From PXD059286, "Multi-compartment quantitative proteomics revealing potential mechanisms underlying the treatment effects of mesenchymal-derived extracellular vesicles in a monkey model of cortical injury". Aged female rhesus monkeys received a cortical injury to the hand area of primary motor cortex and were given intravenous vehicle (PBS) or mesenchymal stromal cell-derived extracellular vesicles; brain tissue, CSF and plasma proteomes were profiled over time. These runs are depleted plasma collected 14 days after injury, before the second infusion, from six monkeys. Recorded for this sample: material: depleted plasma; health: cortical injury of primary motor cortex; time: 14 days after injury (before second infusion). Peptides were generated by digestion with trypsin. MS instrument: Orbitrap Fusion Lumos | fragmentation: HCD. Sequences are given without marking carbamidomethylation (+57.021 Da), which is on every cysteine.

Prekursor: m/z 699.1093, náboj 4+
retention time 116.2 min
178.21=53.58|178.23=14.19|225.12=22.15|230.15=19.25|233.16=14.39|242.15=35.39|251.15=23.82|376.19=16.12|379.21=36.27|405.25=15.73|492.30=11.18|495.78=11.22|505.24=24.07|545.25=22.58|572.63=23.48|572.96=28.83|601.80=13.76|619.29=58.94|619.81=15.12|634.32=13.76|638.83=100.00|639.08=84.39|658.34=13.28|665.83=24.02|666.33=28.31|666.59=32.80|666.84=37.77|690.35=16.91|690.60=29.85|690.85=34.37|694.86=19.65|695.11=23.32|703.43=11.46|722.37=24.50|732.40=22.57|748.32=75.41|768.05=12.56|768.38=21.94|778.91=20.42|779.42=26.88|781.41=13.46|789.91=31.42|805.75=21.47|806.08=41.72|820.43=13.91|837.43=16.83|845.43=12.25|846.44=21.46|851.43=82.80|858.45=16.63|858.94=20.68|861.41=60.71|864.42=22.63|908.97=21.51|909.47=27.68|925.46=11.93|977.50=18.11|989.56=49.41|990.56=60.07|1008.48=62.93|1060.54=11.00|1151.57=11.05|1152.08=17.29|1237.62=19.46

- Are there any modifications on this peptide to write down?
  No modifications to list.

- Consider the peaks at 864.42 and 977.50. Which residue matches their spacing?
  The two peaks differ by 113.08; this matches leucine or isoleucine (L/I), residue mass 113.08.

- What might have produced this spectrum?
  LQHLENELTHDIITKFLENENSR
P(correct): 99%

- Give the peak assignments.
  b2-NH3 (225.12), internal TK (230.15), b2 (242.15), internal HL (251.15), y3 (376.19), b3 (379.21), b4 (492.30), y4 (505.24), y14+++ (572.63), y14+++ iso1 (572.96), y5 (619.29), y21++++ (638.83), y21++++ iso1 (639.08), b11++ (665.83), b11++ iso1 (666.33), b11++ iso2 (666.84), precursor-NH3++++ (694.86), precursor-NH3++++ iso1 (695.11), b12++ (722.37), y12++ (732.40), y6 (748.32), y19+++ (768.05), y19+++ iso1 (768.38), b13++ (778.91), b13++ iso1 (779.42), y13++ (789.91), y20+++ (805.75), y20+++ iso1 (806.08), b14-H2O++ (820.43), y21+++ (851.43), y7 (861.41), b7 (864.42), y15++ (908.97), y15++ iso1 (909.47), b8 (977.50), y8 (1008.48), b9-H2O (1060.54), y19++ (1151.57), y19++ iso1 (1152.08), y10 (1237.62)